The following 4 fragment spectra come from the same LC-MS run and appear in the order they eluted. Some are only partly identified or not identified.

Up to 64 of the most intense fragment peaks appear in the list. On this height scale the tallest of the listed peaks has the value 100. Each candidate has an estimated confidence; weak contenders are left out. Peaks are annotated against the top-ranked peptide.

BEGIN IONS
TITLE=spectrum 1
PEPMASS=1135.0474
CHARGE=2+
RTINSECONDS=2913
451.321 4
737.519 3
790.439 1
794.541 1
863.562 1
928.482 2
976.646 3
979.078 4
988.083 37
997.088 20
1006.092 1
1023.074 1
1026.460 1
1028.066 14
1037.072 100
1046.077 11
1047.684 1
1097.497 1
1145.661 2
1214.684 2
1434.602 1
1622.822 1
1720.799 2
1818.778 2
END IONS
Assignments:
y1: 451.321
y4: 790.439
b1: 737.519
b2: 794.541
b5: 1145.661
b10: 1818.778
y6-H3PO4: 1026.460
y7-H3PO4: 1097.497
y10-H3PO4: 1434.602
b3-H3PO4: 863.562
b4-H3PO4: 976.646
b5-H3PO4: 1047.684
b6-H3PO4: 1214.684
b10-H3PO4: 1720.799
Ranked matches:
1. (tmtpro)-K(tmtpro)GS(ph)IAS(ph)S(ph)SHDK(tmtpro) (probable, 85%)
2. another sequence or form (unlikely, 15%)
PTMs: a TMTpro tag on the N-terminus, a TMTpro tag on K1, phosphorylation on S3, phosphorylation on S6, phosphorylation on S7 and a TMTpro tag on K11
Molecular formula: C69[13C]21H155N18[15N]6O36P3
Monoisotopic mass: 2268.0775 Da

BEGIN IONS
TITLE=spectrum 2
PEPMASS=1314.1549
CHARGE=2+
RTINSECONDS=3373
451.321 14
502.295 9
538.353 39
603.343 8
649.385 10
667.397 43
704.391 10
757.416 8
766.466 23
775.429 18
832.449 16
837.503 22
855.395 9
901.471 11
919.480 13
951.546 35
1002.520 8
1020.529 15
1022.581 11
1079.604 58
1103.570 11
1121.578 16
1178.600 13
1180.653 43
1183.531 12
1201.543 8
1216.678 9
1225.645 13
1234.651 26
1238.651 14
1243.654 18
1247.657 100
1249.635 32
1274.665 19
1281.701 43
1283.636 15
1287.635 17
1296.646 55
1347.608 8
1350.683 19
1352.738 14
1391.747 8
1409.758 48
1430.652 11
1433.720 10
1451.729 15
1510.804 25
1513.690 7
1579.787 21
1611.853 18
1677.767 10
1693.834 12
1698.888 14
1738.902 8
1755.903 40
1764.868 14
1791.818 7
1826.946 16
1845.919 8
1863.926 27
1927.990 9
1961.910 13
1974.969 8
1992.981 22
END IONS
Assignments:
y1: 451.321
y2: 538.353
b12: 1347.608
b16: 1677.767
b17: 1791.818
b19: 1961.910
y3-NH3: 649.385
y12-NH3: 1391.747
b3-H3PO4: 502.295
b4-H3PO4: 603.343
b5-H3PO4: 704.391
b6-H3PO4: 775.429
b6-H2O: 855.395
b7-H3PO4: 832.449
b8-H3PO4: 919.480
b9-H3PO4: 1020.529
b10-H3PO4: 1121.578
b10-H2O: 1201.543
b11-H3PO4: 1178.600
b12-H3PO4: 1249.635
b13-H3PO4: 1350.683
b13-H2O: 1430.652
b14-H3PO4: 1451.729
b16-H3PO4: 1579.787
b17-H3PO4: 1693.834
b18-H3PO4: 1764.868
b19-H3PO4: 1863.926
Ranked matches:
1. (tmtpro)-GAS(ph)TTAGSTTGATTGANAVQSK(tmtpro) (likely, 75%)
2. (tmtpro)-GAST(ph)TAGSTTGATTGANAVQSK(tmtpro) (unlikely, 15%)

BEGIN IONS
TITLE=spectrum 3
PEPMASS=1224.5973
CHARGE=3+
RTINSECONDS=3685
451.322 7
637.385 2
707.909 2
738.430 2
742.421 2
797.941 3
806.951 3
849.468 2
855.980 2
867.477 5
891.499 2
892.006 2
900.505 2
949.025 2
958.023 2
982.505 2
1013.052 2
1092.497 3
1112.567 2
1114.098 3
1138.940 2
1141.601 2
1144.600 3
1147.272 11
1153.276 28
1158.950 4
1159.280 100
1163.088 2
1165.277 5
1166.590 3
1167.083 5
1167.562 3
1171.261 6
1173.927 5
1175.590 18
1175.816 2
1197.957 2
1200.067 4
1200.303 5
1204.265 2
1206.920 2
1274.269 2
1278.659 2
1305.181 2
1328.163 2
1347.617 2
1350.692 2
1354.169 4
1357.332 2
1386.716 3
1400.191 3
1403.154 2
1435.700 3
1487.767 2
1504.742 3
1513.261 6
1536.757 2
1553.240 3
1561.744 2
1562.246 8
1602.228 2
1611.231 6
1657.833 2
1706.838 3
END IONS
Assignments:
y1: 451.322
y3: 637.385
y4: 738.430
y5: 867.477
y6: 982.505
y7(2+): 707.909
y15(2+): 1112.567
y16(2+): 1163.088
y20(2+): 1328.163
y22(2+): 1400.191
y23(2+): 1435.700
y25(2+): 1536.757
b12: 1347.617
b23(2+): 1403.154
b27(2+): 1611.231
y5-H2O: 849.468
y8-H3PO4(2+): 742.421
y10-H3PO4(2+): 855.980
y11-H3PO4(2+): 891.499
y12-H3PO4(2+): 949.025
y14-H3PO4(2+): 1013.052
y16-H3PO4(2+): 1114.098
y23-H3PO4(2+): 1386.716
y25-H3PO4(2+): 1487.767
b13-H3PO4: 1350.692
b23-H3PO4(2+): 1354.169
b26-H3PO4(2+): 1504.742
b27-H3PO4(2+): 1562.246
b27-H2O(2+): 1602.228
y11-H3PO4(2+) M+1: 892.006
Ranked matches:
1. (tmtpro)-GAS(ph)TTAGSTTGATTGAN(deam)AVQS(ph)K(tmtpro)DETADK(tmtpro) (probable, 85%)
2. another sequence or form (unlikely, 15%)
PTMs: a TMTpro tag on the N-terminus, phosphorylation on S3, deamidation on N17, phosphorylation on S21, a TMTpro tag on K22 and a TMTpro tag on K28
Molecular formula: C126[13C]21H248N34[15N]6O63P2
Monoisotopic mass: 3670.7434 Da

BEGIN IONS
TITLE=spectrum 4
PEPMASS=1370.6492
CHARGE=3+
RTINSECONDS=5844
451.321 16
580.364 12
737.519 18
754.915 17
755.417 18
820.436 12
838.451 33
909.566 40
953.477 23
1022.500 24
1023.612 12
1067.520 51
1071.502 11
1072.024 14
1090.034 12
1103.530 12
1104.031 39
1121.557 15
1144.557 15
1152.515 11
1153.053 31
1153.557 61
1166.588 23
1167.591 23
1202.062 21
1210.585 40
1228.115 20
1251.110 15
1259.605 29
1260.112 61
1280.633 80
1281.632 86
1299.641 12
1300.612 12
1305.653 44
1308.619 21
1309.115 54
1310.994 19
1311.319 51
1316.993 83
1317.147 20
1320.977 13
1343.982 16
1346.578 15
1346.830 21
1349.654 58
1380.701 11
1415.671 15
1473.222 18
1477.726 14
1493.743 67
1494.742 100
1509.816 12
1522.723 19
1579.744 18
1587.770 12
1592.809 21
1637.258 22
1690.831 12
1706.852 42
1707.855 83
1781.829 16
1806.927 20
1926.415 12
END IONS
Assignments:
y1: 451.321
y2: 580.364
y4: 838.451
y5: 953.477
y6: 1067.520
y7: 1166.588
y8: 1280.633
y10: 1493.743
y11: 1592.809
y12: 1707.855
b1: 737.519
b3: 909.566
b4: 1023.612
b14(2+): 1152.515
b15(2+): 1202.062
y4-H2O: 820.436
b9-H3PO4(2+): 754.915
b14-H3PO4(2+): 1103.530
b16-H3PO4(2+): 1210.585
b17-H3PO4(2+): 1260.112
b21-H3PO4(2+): 1473.222
b23-H3PO4(2+): 1587.770
b9-H3PO4(2+) M+1: 755.417
y7 M+1: 1167.591
y8 M+1: 1281.632
y10 M+1: 1494.742
Ranked matches:
1. (tmtpro)-K(tmtpro)GDNTS(ph)LSDM(ox)EEEYVN(deam)VNVNVNDEEEK(tmtpro) (possible, 60%)
2. (tmtpro)-K(tmtpro)GDNTS(ph)LSDM(ox)EEEYVNVNVNVNDEEEK(tmtpro) as its M+1 isotope (unlikely, 10%)
3. (tmtpro)-K(tmtpro)GDNTSLS(ph)DM(ox)EEEYVNVNVNVNDEEEK(tmtpro) as its M+1 isotope (unlikely, 10%)
4. (tmtpro)-K(tmtpro)GDNT(ph)SLSDM(ox)EEEYVNVNVNVNDEEEK(tmtpro) as its M+1 isotope (unlikely, 5%)
5. another sequence or form (unlikely, 15%)

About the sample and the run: In terms of species, the sample is from Plasmodium falciparum 3D7. Proteins were cut into peptides with trypsin. Measured on Orbitrap Eclipse (CID).